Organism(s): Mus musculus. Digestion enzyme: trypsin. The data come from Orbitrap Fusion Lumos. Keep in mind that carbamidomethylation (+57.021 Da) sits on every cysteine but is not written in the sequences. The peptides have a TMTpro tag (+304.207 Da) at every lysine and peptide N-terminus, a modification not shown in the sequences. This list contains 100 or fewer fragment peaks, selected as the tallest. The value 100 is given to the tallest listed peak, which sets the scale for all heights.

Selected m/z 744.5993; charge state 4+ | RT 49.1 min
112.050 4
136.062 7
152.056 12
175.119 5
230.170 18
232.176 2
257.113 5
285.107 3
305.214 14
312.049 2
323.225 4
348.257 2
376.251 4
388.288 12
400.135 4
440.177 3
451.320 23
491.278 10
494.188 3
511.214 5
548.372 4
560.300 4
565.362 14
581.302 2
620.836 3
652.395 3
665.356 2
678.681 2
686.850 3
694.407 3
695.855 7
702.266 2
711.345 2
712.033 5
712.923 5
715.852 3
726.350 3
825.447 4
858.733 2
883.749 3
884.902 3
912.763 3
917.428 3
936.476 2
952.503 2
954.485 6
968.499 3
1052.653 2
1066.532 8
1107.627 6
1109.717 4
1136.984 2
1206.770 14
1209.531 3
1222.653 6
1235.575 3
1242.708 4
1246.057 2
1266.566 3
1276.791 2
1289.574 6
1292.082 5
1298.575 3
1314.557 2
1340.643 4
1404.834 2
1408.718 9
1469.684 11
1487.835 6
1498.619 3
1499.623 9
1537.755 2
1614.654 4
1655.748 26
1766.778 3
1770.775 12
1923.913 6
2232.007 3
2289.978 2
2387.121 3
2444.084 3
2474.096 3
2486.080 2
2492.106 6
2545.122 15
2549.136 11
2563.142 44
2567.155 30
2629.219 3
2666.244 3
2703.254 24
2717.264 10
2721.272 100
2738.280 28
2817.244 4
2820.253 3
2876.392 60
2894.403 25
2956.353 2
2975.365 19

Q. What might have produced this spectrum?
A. ADS(ph)KDDGEERDDEMENK
Est. probability: 0.99

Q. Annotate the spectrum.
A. 451.320 is y1; 565.362 is y2; 694.407 is y3; 825.447 is y4; 954.485 is y5; 1340.643 is y8; 1469.684 is y9; 1655.748 is y11; 1770.775 is y12; 376.251 is b1; 491.278 is b2; 936.476 is y5-H2O; 2387.121 is y15-H3PO4; 560.300 is b3-H3PO4; 1107.627 is b5-H3PO4; 1222.653 is b6-H3PO4; 1408.718 is b8-H3PO4; 1537.755 is b9-H3PO4; 1923.913 is b12-H3PO4; 348.257 is a1; 2975.365 is precursor; 305.214 is intact tag

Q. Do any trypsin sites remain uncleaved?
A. Yes: after K4 and R10 (2 in all).

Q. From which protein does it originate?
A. Lethal(3)malignant brain tumor-like protein 3 (L3mbtl3, Q8BLB7), residues 181 to 197.

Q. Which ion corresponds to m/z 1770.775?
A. mz=1770.775; ion=y12; description=the last 12 residues (DGEERDDEMENK), charge 1+